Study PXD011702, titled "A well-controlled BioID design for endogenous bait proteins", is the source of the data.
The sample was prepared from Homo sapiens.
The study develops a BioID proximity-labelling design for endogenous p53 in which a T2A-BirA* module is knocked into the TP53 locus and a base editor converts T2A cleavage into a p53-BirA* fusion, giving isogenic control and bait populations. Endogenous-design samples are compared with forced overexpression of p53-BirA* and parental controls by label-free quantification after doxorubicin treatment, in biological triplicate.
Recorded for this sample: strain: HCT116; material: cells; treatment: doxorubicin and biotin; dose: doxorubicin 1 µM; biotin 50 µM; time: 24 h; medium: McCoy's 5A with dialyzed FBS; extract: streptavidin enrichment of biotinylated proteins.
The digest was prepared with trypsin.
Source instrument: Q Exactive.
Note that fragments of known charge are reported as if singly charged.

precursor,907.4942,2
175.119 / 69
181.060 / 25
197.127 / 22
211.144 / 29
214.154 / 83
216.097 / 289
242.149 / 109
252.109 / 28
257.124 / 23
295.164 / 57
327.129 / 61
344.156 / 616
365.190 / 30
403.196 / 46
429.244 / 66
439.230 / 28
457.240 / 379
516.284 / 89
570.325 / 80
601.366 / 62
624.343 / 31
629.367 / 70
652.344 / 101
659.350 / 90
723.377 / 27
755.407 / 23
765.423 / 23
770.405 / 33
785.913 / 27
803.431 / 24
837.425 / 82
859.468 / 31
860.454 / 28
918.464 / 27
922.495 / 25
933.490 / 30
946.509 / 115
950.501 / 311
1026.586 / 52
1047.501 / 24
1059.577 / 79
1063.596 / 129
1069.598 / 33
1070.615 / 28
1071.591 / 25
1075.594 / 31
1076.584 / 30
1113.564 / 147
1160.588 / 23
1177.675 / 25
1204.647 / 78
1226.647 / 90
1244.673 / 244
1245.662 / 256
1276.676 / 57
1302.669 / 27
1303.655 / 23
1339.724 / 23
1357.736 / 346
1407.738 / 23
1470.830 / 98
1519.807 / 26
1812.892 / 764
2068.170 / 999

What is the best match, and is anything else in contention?
  SQQIIGQLSSLHNIYL | 0.99

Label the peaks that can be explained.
{"216.10": "b2", "295.16": "y2", "327.13": "b3-NH3", "344.16": "b3", "365.19": "internal-LHN", "429.24": "a4", "439.23": "b4-H2O", "457.24": "b4", "570.33": "b5", "659.35": "y5", "755.41": "b7", "859.47": "y7", "946.51": "y8", "1059.58": "y9", "1226.65": "y11-H2O", "1244.67": "y11", "1339.72": "y12-H2O", "1357.74": "y12", "1470.83": "y13", "1519.81": "b14"}

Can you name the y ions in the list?
y2, y5, y7, y8, y9, y11, y12 and y13.

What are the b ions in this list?
b2, b3, b4, b5, b7 and b14.

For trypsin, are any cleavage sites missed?
None present.